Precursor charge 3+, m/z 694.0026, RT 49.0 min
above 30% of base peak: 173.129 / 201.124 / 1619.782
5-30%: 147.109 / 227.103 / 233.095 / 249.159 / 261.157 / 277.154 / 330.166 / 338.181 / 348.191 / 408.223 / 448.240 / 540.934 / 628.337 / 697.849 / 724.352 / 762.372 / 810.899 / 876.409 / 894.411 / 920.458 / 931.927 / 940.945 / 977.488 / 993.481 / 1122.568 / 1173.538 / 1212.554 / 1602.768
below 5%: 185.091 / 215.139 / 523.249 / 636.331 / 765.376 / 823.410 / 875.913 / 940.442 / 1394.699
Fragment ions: 173.129 is a2; 1619.782 is y14; 201.124 is b2; 330.166 is b3; 408.223 is y3; 876.409 is y7-H2O; 894.411 is y7; 261.157 is y2; 931.927 is y16-NH3^2; 227.103 is PE internal; 1602.768 is y14-NH3; 993.481 is y8; 523.249 is y4; 940.442 is y16^2; 636.331 is y5; 765.376 is y6; 875.913 is y15^2
Possible peptides: {"SIEMPEGSQKVEELDFNK": "99%"}
Precursor mass error: +1.4 ppm | Intensity explained: 63% | Bonds covered: 10 of 17 | From protein: Deoxyhypusine synthase (SMACR_04154, A0A8S8ZKH6) | Location: 18-35 | Organism: Sordaria macrospora | Observed mass: 2078.986 Da | Order taken from the database: S1-I2, P5-K10, N17-K18

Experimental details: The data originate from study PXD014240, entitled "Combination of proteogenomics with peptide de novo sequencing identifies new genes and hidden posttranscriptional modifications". Species: Sordaria macrospora. Proteolytic enzyme: trypsin.